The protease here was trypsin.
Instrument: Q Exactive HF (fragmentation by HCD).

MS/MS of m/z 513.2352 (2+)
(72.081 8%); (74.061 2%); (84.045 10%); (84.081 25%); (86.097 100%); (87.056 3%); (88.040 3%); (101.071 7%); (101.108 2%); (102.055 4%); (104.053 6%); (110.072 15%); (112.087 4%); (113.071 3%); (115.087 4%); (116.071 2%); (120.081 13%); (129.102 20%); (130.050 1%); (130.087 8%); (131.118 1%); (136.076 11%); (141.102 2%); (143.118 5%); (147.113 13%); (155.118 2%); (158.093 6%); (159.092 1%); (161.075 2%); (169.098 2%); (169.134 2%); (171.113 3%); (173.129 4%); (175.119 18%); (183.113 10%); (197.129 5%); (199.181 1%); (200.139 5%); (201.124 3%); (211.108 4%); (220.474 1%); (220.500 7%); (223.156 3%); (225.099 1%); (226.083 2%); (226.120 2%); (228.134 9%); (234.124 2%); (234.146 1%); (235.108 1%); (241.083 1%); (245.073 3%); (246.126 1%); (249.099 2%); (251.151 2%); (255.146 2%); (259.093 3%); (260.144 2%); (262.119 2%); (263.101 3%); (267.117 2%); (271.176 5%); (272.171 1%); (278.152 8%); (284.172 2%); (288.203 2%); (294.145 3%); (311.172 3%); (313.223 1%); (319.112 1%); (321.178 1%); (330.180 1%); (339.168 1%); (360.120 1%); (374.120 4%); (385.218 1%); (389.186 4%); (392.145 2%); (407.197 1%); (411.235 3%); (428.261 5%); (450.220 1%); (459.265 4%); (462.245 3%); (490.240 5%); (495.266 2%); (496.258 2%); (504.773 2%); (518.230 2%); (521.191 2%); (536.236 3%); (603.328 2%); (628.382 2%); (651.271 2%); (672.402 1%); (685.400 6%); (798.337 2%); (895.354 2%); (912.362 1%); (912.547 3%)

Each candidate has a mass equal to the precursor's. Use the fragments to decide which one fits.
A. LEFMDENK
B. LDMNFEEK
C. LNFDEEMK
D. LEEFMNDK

Answer: C

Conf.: 99%
Explained peaks: 86.097 [imm L/I] | 84.081 [imm K-NH3] | 129.102 [y1-H2O] | 147.113 [y1] | 120.081 [imm F] | 84.045 [imm E-H2O] | 228.134 [b2] | 130.087 [y1-NH3] | 278.152 [y2] | 104.053 [imm M] | 200.139 [a2] | 102.055 [imm E] | 211.108 [b2-NH3] | 389.186 [y3-H2O] | 374.120 [int(DEE)] | 88.040 [imm D] | 536.236 [y4] | 87.056 [imm N] | 260.144 [y2-H2O] | 651.271 [y5] | 798.337 [y6] | 392.145 [int(FDE)] | 518.230 [y4-H2O] | 895.354 [y7-NH3] | 521.191 [int(FDEE)] | 101.108 [imm K] | 407.197 [y3] | 912.362 [y7]